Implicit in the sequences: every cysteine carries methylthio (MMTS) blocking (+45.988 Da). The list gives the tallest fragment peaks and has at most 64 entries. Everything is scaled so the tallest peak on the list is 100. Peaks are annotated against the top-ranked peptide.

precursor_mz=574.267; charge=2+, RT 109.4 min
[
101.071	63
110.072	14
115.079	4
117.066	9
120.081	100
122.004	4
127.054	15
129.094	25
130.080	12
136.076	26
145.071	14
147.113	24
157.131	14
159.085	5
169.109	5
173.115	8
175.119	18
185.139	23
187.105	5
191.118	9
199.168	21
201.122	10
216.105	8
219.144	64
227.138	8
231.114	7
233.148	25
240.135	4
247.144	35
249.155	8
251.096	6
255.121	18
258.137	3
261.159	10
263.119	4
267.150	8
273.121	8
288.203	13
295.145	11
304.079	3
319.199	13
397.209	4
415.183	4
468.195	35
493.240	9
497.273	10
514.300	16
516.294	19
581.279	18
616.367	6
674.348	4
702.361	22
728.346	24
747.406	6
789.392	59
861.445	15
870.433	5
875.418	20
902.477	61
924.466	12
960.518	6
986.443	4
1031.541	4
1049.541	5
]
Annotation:
  120.081 F immonium
  101.071 Q immonium
  468.195 y4
  728.346 y6
  147.113 y1
  875.418 y7
  581.279 y5
  319.199 y3
  201.122 y2-NH3
  493.240 y8-H2O++
  117.066 a2
  273.121 b3
  986.443 y8-NH3
Best match: GSQFFICTAK (prob. 99%)
Formula: C51H78N12O14S2; Monoisotopic mass: 1146.5202 Da; Intensity explained: 32%; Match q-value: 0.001; Observed mass: 1146.519 Da; Cleavage: one end was not made by the enzyme

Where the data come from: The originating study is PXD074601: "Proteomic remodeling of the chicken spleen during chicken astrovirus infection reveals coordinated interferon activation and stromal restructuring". The origin of the sample is Gallus gallus. Sample conditions: strain: specific-pathogen-free White Leghorn; material: spleen; time: 4 days post-infection. Protein digestion was performed with trypsin. Measured on Q Exactive.